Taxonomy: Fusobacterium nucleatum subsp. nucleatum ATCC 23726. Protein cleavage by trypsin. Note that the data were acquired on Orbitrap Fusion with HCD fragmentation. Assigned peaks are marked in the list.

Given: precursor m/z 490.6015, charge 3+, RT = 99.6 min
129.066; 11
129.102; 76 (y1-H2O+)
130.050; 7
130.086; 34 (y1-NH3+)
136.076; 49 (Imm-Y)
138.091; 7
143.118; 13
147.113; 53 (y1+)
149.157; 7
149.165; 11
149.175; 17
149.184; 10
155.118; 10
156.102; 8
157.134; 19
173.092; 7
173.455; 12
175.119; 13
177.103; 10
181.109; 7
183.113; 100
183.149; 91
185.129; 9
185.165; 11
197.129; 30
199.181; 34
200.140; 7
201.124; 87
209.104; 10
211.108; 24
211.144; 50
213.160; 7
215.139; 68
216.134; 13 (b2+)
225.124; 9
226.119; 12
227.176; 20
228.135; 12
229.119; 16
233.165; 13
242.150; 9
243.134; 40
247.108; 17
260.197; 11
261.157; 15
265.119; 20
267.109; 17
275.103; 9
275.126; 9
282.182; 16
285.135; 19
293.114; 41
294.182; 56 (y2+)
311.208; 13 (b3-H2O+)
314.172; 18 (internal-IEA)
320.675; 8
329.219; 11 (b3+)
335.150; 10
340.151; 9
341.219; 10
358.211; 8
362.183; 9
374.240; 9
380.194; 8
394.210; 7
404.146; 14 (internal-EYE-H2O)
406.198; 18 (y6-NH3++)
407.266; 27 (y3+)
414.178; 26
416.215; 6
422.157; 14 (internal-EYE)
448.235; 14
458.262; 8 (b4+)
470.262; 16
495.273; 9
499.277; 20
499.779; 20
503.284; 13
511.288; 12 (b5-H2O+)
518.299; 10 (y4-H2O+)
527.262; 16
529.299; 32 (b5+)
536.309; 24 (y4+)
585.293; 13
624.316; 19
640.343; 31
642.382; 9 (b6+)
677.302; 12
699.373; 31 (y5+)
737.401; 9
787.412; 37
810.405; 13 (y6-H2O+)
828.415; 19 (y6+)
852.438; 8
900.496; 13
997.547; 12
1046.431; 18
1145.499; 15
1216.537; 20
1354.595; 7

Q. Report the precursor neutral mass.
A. By the relation M = (m/z − 1.00728) × 3, M is 1468.783 Da.

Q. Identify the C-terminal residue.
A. K, that is, lysine.

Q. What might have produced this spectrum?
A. SKIEALEYELFK
Confidence: 99%
Could also be: none close